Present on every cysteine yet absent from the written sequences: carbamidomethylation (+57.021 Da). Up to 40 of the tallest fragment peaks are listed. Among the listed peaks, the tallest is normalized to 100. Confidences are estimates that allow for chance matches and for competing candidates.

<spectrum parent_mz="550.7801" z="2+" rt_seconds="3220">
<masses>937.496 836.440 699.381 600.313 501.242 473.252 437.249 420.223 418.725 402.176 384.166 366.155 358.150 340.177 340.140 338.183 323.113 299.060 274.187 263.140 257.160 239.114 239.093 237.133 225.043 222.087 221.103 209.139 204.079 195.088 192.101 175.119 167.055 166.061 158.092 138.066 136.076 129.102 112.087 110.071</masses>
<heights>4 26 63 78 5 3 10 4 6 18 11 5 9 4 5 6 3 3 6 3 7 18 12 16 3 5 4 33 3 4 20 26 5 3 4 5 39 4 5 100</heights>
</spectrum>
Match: YTHVYYVR
Match probability: 0.99
Chemical formula: C53H73N13O13 | Theoretical neutral mass: 1099.5451 Da | Matched intensity: 84% | Backbone bonds with an ion: 7 of 7 | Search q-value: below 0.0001 | Protein match: Uncharacterized protein (LtaPh_3028900, A0A640KMF6) | Location: 72-79 | Taxon: Leishmania tarentolae
Peak annotations: imm(H) (110.071), imm(R-NH3) (112.087), imm(Y) (136.076), y1-NH3 (158.092), y1 (175.119), internal HV-CO (209.139), internal TH-H2O (221.103), internal HV (237.133), internal TH (239.114), y2-NH3 (257.160), internal VY (263.140), y2 (274.187), internal THV (338.183), b3-H2O (384.166), b3 (402.176), y6++ (418.725), y3-NH3 (420.223), y3 (437.249), a4 (473.252), b4 (501.242), y4 (600.313), y5 (699.381), y6 (836.440), y7 (937.496)

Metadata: Species in the dataset: Leishmania tarentolae and Trypanosoma cruzi cruzi. Digestion: trypsin. Instrument | Q Exactive.